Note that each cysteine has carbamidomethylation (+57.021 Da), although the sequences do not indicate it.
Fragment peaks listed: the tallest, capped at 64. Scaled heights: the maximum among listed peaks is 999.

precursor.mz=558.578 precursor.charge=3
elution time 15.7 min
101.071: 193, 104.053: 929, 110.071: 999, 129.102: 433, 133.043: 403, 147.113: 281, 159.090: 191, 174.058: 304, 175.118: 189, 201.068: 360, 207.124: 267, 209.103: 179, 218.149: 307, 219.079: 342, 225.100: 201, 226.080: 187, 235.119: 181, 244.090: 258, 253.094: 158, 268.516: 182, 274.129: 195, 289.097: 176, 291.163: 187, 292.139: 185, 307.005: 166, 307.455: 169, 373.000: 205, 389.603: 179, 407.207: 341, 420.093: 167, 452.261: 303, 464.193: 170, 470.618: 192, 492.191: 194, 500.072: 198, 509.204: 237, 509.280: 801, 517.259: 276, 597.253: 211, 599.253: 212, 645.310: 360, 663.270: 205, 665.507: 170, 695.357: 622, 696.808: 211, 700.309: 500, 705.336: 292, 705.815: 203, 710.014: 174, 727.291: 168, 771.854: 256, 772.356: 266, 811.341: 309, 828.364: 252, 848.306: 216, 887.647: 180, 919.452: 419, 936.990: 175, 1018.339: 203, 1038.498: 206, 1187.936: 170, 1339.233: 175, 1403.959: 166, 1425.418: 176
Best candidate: MDQNEHSHWGPHAK
Match probability: 99%
Lower-ranked matches: none found
Matched intensity: 40%; Bond coverage: 7 of 13
Assignments: 110.071 imm H; 104.053 imm M; 509.280 y5; 695.357 y6; 129.102 y1-H2O; 919.452 y8; 219.079 a2; 218.149 y2; 452.261 y4; 147.113 y1; 772.356 y13^2 M+1; 771.854 y13^2; 1038.498 y9-H2O; 705.815 y12-NH3^2; 101.071 imm Q; 159.090 imm W; 292.139 int GPH

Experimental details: The sample: run type: standard. These are HCD spectra. Material: synthetic peptides.